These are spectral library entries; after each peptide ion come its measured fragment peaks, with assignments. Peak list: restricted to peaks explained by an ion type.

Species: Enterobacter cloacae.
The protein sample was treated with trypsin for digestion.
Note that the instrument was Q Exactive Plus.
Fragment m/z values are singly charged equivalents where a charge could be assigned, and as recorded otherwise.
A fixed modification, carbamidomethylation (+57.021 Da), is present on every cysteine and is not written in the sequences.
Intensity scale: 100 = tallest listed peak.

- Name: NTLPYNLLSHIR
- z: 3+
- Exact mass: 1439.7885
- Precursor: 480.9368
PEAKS
[110.0717, 61] imm H
[136.0759, 79] imm Y
[173.1289, 15] internal LS-CO
[175.1193, 27] y1
[183.1134, 4] internal LS-H2O
[183.1493, 7] internal LP-CO
[187.1443, 89] internal TL-CO
[188.1033, 23] a2
[197.1286, 8] internal TL-H2O
[198.0876, 22] b2-H2O
[200.1393, 6] internal NL-CO
[201.1228, 7] internal LS
[211.1443, 6] internal LP
[215.1386, 13] internal TL
[216.0983, 34] b2
[223.1551, 5] internal HI-CO
[228.1344, 11] internal NL
[233.1286, 40] internal PY-CO
[251.1505, 20] internal HI
[261.1227, 23] internal PY
[278.1147, 5] internal YN
[288.2030, 8] y2
[311.1725, 12] b3-H2O
[329.1810, 6] b3
[375.1664, 33] internal PYN
[425.2628, 13] y3
[488.2518, 10] internal LPYN
[512.2946, 66] y4
[548.2993, 4] y9-NH3^2+
[625.3796, 56] y5
[738.4632, 30] y6
[835.4741, 5] y7-NH3
[852.5051, 75] y7
[1015.5695, 52] y8
[1112.6228, 100] y9
Estimated confidence: secure

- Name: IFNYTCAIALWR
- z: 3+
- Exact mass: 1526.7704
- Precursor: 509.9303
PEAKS
[120.0814, 48] imm F
[133.0437, 14] imm C(cam)
[136.0763, 14] imm Y
[157.1344, 9] internal AI-CO
[158.0936, 3] y1-NH3
[159.0925, 8] imm W
[175.1197, 20] y1
[185.1287, 6] internal AI
[232.0764, 2] internal CA
[233.1648, 9] a2
[250.1204, 6] internal NY-CO
[261.1595, 6] b2
[278.1159, 4] internal NY
[333.1237, 2] internal TCA
[344.1718, 10] y2-NH3
[345.1626, 3] internal CAI
[361.1991, 19] y2
[375.2047, 8] b3
[425.1844, 2] internal FNY
[457.2526, 3] y3-NH3
[474.2852, 31] y3
[538.2672, 3] b4
[545.3220, 100] y4
[621.3078, 2] b5-H2O
[639.3132, 1] b5
[658.4074, 33] y5
[729.4435, 21] y6
[853.3516, 2] b7-NH3
[870.3865, 7] b7
[889.4749, 8] y7
[990.5145, 6] y8
Estimated confidence: secure